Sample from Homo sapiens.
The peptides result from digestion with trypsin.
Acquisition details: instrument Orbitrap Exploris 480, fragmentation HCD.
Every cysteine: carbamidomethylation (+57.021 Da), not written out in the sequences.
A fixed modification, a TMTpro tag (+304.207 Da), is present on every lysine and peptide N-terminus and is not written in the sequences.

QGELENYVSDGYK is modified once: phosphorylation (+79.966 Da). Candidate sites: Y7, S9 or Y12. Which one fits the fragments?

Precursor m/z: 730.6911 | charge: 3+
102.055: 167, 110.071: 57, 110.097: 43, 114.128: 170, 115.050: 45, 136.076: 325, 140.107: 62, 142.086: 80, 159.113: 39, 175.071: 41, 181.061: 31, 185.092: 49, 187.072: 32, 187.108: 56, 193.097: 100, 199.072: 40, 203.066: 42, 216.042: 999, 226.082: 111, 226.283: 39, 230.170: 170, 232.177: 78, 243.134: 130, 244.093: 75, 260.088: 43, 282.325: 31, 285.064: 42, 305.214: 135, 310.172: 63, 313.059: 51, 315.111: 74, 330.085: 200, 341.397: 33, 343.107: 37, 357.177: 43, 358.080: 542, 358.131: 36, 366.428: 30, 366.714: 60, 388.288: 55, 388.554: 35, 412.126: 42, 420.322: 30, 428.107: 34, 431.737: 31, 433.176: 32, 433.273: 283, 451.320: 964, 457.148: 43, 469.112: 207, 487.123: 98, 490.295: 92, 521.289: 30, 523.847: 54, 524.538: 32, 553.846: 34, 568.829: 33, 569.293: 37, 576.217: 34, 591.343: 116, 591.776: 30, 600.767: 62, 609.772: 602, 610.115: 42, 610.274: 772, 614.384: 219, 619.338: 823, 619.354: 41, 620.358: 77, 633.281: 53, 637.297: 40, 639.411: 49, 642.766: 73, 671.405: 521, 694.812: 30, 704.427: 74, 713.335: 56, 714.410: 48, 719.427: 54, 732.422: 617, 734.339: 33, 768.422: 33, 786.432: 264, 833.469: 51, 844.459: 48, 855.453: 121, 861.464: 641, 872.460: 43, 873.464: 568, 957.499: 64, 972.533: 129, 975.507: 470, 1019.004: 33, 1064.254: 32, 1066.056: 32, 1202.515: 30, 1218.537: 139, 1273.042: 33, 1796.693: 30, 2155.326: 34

The location is Y7: QGELENY[+79.9663]VSDGYK. ion(s): y5 at 873.464, y6 at 972.533 and b7 at 1218.537 | fits: Y7 | does not fit: S9. Looking at y3 at 671.405, y4 at 786.432 and y5 at 873.464, the match is with Y7, not with Y12.

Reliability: near certain, 99%
Identified fragments: [(216.042, "immonium Y(ph)"), (451.320, "y1"), (619.338, "b3"), (861.464, "b5"), (732.422, "b4"), (873.464, "y5"), (358.080, "internal NY[+79.9663]"), (671.405, "y3"), (975.507, "b6"), (136.076, "immonium Y"), (433.273, "b1"), (786.432, "y4"), (614.384, "y2"), (469.112, "internal ENY[+79.9663]-H2O"), (330.085, "internal NY[+79.9663]-CO"), (102.055, "immonium E"), (1218.537, "b7"), (305.214, "tag ion"), (243.134, "internal EL"), (972.533, "y6"), (855.453, "y5-H2O"), (591.343, "a3"), (226.082, "internal EN-H2O"), (487.123, "internal ENY[+79.9663]"), (490.295, "b2"), (244.093, "internal EN"), (315.111, "internal Y[+79.9663]V-CO"), (704.427, "a4"), (957.499, "b6-H2O"), (187.108, "internal VS"), (833.469, "a5"), (714.410, "b4-H2O"), (260.088, "internal SDG"), (457.148, "internal NY[+79.9663]V"), (357.177, "internal LEN"), (203.066, "internal SD"), (175.071, "internal SD-CO"), (159.113, "internal VS-CO"), (343.107, "internal Y[+79.9663]V"), (768.422, "y4-H2O"), (187.072, "internal GE")]